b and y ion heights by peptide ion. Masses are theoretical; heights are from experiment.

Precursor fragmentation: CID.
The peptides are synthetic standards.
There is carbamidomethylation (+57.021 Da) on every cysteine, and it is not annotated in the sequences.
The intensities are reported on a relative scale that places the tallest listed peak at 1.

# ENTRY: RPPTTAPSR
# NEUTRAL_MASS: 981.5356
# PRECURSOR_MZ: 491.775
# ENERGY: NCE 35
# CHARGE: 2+
175.119 (0.12) (y1)
254.161 (0.06) (b2)
312.677 (0.02) (b6++)
316.672 (0.02) (y6++)
359.204 (0.06) (y3)
361.203 (0.01) (b7++)
365.198 (0.07) (y7++)
404.719 (0.04) (b8++)
413.725 (0.64) (y8++)
430.241 (0.04) (y4)
452.262 (0.04) (b4)
531.289 (0.06) (y5)
553.309 (0.04) (b5)
624.346 (0.41) (b6)
632.336 (0.05) (y6)
721.399 (0.01) (b7)
729.389 (0.20) (y7)
808.431 (0.30) (b8)
826.442 (1.00) (y8)

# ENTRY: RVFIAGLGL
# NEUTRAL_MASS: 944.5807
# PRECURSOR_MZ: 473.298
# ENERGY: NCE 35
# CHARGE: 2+
189.123 (0.47) (y2)
256.177 (0.01) (b2)
302.207 (0.05) (y3)
359.229 (0.14) (y4)
379.240 (0.19) (b7++)
403.245 (0.04) (b3)
407.750 (0.53) (b8++)
430.266 (0.16) (y5)
516.329 (0.17) (b4)
543.350 (0.04) (y6)
587.366 (0.21) (b5)
644.388 (0.13) (b6)
690.419 (0.01) (y7)
757.472 (1.00) (b7)
814.493 (0.33) (b8)

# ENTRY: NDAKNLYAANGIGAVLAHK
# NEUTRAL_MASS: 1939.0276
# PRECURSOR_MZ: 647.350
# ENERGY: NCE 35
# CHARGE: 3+
215.108 (0.02) (b4++)
230.077 (0.02) (b2)
234.650 (0.03) (y4++)
284.172 (0.09) (y2)
301.114 (0.02) (b3)
319.703 (0.02) (y6++)
328.672 (0.02) (b6++)
348.214 (0.09) (y7++)
355.209 (0.13) (y3)
404.756 (0.08) (y8++)
410.203 (0.04) (b7++)
429.209 (0.34) (b4)
433.266 (0.12) (y9++)
445.722 (0.06) (b8++)
468.293 (0.17) (y4)
481.241 (0.06) (b9++)
490.288 (0.11) (y10++)
525.806 (0.36) (y11++)
538.262 (0.15) (b10++)
543.252 (0.10) (b5)
561.325 (0.21) (y12++)
566.773 (0.22) (b11++)
567.361 (0.28) (y5)
623.315 (0.20) (b12++)
638.398 (0.87) (y6)
651.826 (0.02) (b13++)
656.336 (0.13) (b6)
687.344 (0.05) (b14++)
695.420 (1.00) (y7)
699.399 (0.39) (y14++)
736.878 (0.10) (b15++)
756.420 (0.56) (y15++)
793.420 (0.08) (b16++)
808.504 (0.19) (y8)
819.400 (0.21) (b7)
820.468 (0.14) (y16++)
828.939 (0.09) (b17++)
855.986 (0.33) (y17++)
865.525 (0.23) (y9)
890.437 (0.15) (b8)
897.468 (0.15) (b18++)
913.500 (0.10) (y18++)
961.474 (0.10) (b9)
979.568 (0.08) (y10)
1050.605 (0.04) (y11)
1075.517 (0.04) (b10)
1121.643 (0.02) (y12)
1132.538 (0.07) (b11)

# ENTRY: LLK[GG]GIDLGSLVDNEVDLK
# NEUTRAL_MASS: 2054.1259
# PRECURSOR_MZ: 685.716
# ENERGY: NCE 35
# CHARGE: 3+
227.175 (0.02) (b2)
260.197 (0.09) (y2)
375.224 (0.22) (y3)
434.269 (0.01) (b7++)
462.779 (0.02) (b8++)
466.240 (0.07) (y8++)
469.313 (0.08) (b3)
474.292 (0.12) (y4)
506.295 (0.09) (b9++)
522.782 (0.08) (y9++)
526.335 (0.05) (b4)
562.837 (0.26) (b10++)
566.298 (0.06) (y10++)
594.809 (0.06) (y11++)
603.335 (0.18) (y5)
612.372 (0.26) (b11++)
639.419 (0.15) (b5)
651.351 (0.04) (y12++)
669.885 (0.13) (b12++)
708.864 (0.06) (y13++)
717.378 (0.19) (y6)
726.906 (0.05) (b13++)
754.446 (0.08) (b6)
765.406 (0.01) (y14++)
791.428 (0.11) (b14++)
793.917 (0.04) (y15++)
832.405 (1.00) (y7)
840.962 (0.16) (b15++)
867.530 (0.10) (b7)
898.475 (0.16) (b16++)
914.986 (0.13) (y16++)
924.551 (0.06) (b8)
931.473 (0.72) (y8)
955.017 (0.33) (b17++)
971.528 (0.01) (y17++)
1011.583 (0.12) (b9)
1044.557 (0.06) (y9)
1124.667 (0.07) (b10)
1131.589 (0.01) (y10)
1188.611 (0.01) (y11)

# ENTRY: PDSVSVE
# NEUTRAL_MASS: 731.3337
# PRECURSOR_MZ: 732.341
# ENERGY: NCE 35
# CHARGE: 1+
213.087 (0.08) (b2)
247.129 (0.03) (y2)
300.119 (0.31) (b3)
334.161 (0.08) (y3)
399.187 (0.54) (b4)
433.229 (0.15) (y4)
486.219 (0.36) (b5)
520.261 (0.08) (y5)
585.288 (1.00) (b6)
635.288 (0.03) (y6)

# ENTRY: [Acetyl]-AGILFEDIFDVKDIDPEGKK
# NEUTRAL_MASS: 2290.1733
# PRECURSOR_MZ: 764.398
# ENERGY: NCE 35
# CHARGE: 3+
284.160 (0.09) (b3)
397.245 (0.06) (b4)
515.282 (0.01) (y9++)
544.313 (0.01) (b5)
558.325 (0.06) (y5)
564.817 (0.01) (y10++)
622.330 (0.03) (y11++)
673.352 (0.03) (y6)
695.864 (0.02) (y12++)
752.406 (0.03) (y13++)
753.380 (0.01) (b13++)
786.436 (0.01) (y7)
809.920 (0.07) (y14++)
874.441 (0.20) (y15++)
901.463 (0.02) (y8)
947.975 (0.75) (y16++)
1004.517 (1.00) (y17++)
1061.059 (0.01) (y18++)
1073.041 (0.02) (b19++)
1089.570 (0.03) (y19++)

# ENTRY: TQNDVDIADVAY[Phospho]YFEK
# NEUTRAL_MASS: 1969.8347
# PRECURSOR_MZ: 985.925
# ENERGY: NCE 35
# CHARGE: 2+
344.156 (0.02) (b3)
423.224 (0.07) (y3)
459.183 (0.14) (b4)
557.728 (0.07) (y8++)
558.252 (0.11) (b5)
586.287 (0.26) (y4)
593.247 (0.02) (y9++)
649.789 (0.04) (y10++)
673.279 (0.10) (b6)
707.302 (0.04) (y11++)
756.837 (0.03) (y12++)
786.363 (0.14) (b7)
814.350 (0.03) (y13++)
829.317 (0.32) (y5)
857.400 (0.19) (b8)
871.371 (0.08) (y14++)
900.354 (0.69) (y6)
935.401 (0.07) (y15++)
972.427 (0.25) (b9)
999.422 (0.19) (y7)
1071.495 (0.18) (b10)
1114.449 (0.54) (y8)
1142.532 (0.13) (b11)
1185.486 (1.00) (y9)
1298.570 (0.37) (y10)
1385.562 (0.14) (b12)
1413.597 (0.78) (y11)
1512.666 (0.16) (y12)
1548.625 (0.07) (b13)
1627.693 (0.08) (y13)
1695.694 (0.03) (b14)
1741.736 (0.12) (y14)
1824.736 (0.10) (b15)

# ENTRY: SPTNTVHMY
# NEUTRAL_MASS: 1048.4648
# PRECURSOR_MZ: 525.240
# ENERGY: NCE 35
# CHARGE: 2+
182.081 (0.12) (y1)
185.092 (0.21) (b2)
286.140 (0.07) (b3)
313.122 (0.50) (y2)
325.652 (0.05) (y5++)
369.182 (0.62) (b7++)
382.673 (0.07) (y6++)
400.183 (0.14) (b4)
433.197 (0.33) (y7++)
434.703 (0.71) (b8++)
450.181 (0.55) (y3)
481.724 (1.00) (y8++)
501.230 (0.17) (b5)
549.249 (0.36) (y4)
600.299 (0.14) (b6)
650.297 (0.57) (y5)
737.358 (0.67) (b7)
764.340 (0.57) (y6)
865.387 (0.69) (y7)
868.398 (0.14) (b8)

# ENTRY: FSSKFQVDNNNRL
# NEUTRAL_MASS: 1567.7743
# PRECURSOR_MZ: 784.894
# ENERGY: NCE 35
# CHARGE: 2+
288.203 (0.02) (y2)
402.246 (0.06) (y3)
450.235 (0.10) (b4)
516.289 (0.09) (y4)
560.281 (0.01) (y9++)
584.275 (0.01) (b10++)
597.303 (0.24) (b5)
624.328 (0.25) (y10++)
630.332 (0.90) (y5)
641.297 (0.02) (b11++)
667.844 (0.45) (y11++)
711.360 (0.20) (y12++)
719.347 (0.34) (b12++)
725.362 (0.19) (b6)
745.359 (0.70) (y6)
824.430 (0.24) (b7)
844.427 (0.58) (y7)
939.457 (0.47) (b8)
972.486 (0.76) (y8)
1053.500 (0.04) (b9)
1119.554 (1.00) (y9)
1167.543 (0.03) (b10)
1247.649 (0.03) (y10)
1281.586 (0.02) (b11)
1334.681 (0.03) (y11)

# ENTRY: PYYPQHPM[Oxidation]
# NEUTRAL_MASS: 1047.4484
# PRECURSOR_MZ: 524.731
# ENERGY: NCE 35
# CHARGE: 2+
166.053 (0.01) (y1)
261.123 (0.61) (b2)
263.106 (0.19) (y2)
394.673 (0.08) (y6++)
400.165 (0.07) (y3)
424.187 (0.55) (b3)
442.208 (0.02) (b7++)
476.205 (0.04) (y7++)
625.276 (1.00) (y5)
649.298 (0.02) (b5)
786.357 (0.20) (b6)
788.340 (1.00) (y6)
951.403 (0.10) (y7)

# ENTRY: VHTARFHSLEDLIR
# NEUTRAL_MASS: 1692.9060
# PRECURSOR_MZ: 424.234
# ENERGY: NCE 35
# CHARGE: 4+
175.119 (0.13) (y1)
201.147 (0.11) (y3++)
237.135 (0.16) (b2)
238.134 (0.02) (b6+++)
258.661 (0.04) (y4++)
283.164 (0.02) (b5++)
283.821 (0.01) (b7+++)
288.203 (0.48) (y2)
312.831 (0.12) (b8+++)
323.182 (0.02) (y5++)
338.182 (0.04) (b3)
350.526 (0.26) (b9+++)
379.724 (0.05) (y6++)
393.540 (1.00) (b10+++)
401.287 (0.26) (y3)
409.219 (0.02) (b4)
431.883 (0.33) (b11+++)
452.918 (0.05) (y11+++)
468.744 (0.33) (b8++)
469.577 (0.26) (b12+++)
486.600 (0.42) (y12+++)
507.272 (0.03) (b13+++)
516.314 (0.82) (y4)
525.286 (0.15) (b9++)
532.286 (0.34) (y13+++)
565.320 (0.01) (b5)
589.807 (0.19) (b10++)
645.357 (0.53) (y5)
647.320 (0.61) (b11++)
703.862 (0.06) (b12++)
758.441 (0.01) (y6)

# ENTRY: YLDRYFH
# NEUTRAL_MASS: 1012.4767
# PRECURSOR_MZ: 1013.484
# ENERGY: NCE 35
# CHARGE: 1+
392.182 (0.02) (b3)
466.208 (0.10) (y3)
548.283 (0.50) (b4)
622.310 (1.00) (y4)
711.346 (0.26) (b5)
737.337 (0.13) (y5)
850.421 (0.04) (y6)
858.414 (0.83) (b6)

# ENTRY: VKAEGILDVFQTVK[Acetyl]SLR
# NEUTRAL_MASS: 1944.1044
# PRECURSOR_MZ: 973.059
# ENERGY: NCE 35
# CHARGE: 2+
299.208 (0.03) (b3)
375.235 (0.12) (y3)
428.250 (0.06) (b4)
463.271 (0.02) (b9++)
485.272 (0.09) (b5)
545.341 (0.26) (y4)
560.330 (0.02) (y9++)
598.356 (0.21) (b6)
600.835 (0.02) (b11++)
644.409 (0.14) (y5)
651.359 (0.01) (b12++)
674.385 (0.05) (y11++)
700.893 (0.02) (b13++)
711.440 (0.26) (b7)
730.927 (0.06) (y12++)
745.457 (0.38) (y6)
759.438 (0.07) (y13++)
785.946 (0.07) (b14++)
823.959 (0.07) (y14++)
826.467 (0.32) (b8)
829.462 (0.09) (b15++)
859.478 (0.26) (y15++)
873.515 (0.52) (y7)
886.004 (0.13) (b16++)
923.525 (0.11) (y16++)
925.535 (0.36) (b9)
1020.584 (0.67) (y8)
1072.604 (0.24) (b10)
1119.652 (0.63) (y9)
1200.662 (0.21) (b11)
1234.679 (1.00) (y10)
1301.710 (0.06) (b12)
1347.763 (0.92) (y11)
1400.778 (0.13) (b13)
1460.847 (0.12) (y12)
1517.869 (0.41) (y13)
1570.884 (0.14) (b14)
1646.911 (0.08) (y14)
1657.916 (0.03) (b15)
1717.948 (0.19) (y15)
1771.000 (0.09) (b16)

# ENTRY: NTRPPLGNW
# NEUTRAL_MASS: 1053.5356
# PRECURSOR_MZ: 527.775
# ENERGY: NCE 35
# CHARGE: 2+
205.097 (0.25) (y1)
216.098 (0.11) (b2)
283.656 (0.01) (b5++)
319.140 (0.10) (y2)
368.709 (0.03) (b7++)
372.199 (0.98) (b3)
376.162 (0.12) (y3)
425.730 (0.15) (b8++)
469.252 (0.02) (b4)
470.754 (0.06) (y8++)
489.246 (0.03) (y4)
586.298 (0.02) (y5)
679.389 (0.25) (b6)
683.351 (1.00) (y6)
736.410 (0.15) (b7)
839.452 (0.36) (y7)
850.453 (0.48) (b8)